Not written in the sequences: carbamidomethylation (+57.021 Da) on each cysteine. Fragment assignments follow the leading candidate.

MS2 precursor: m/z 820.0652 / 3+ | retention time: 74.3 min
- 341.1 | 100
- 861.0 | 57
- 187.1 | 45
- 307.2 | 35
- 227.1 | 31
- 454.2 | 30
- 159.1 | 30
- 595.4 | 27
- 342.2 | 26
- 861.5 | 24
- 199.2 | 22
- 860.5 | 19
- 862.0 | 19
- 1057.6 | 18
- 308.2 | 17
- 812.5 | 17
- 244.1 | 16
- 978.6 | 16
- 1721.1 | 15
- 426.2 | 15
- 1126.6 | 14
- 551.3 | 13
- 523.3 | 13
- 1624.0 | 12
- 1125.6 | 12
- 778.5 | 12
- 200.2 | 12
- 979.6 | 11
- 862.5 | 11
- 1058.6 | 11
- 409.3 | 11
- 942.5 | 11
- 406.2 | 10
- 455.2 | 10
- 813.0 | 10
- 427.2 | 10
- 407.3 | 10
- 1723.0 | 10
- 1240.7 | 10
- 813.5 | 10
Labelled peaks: y2 +CK (307.2) | y3 +V (406.2) | y6 +DKE (778.5) | y7(2+) +E (454.2) | y8 +A (978.6) | y9 +F (1125.6) | y10 +D (1240.7) | y15(2+) (860.5) | b2 +DA (187.1) | a2 (159.1) | y8 iso1 (979.6)
What it could be:
- DAVPENLPPLTADFAEDKEVCK, probability 90%
Chemical formula: C107H168N26O38S
Matched intensity: 29%
Bond coverage: 9 of 21
Neutral mass: 2457.174 Da
Stretches of unproven order: D1-A2, V3-L7, P8-A12, D17-E19, C21-K22

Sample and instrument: Proteolytic enzyme: trypsin. Ions fragmented via HCD. MS2 resolution: low (0.5 m/z tolerance).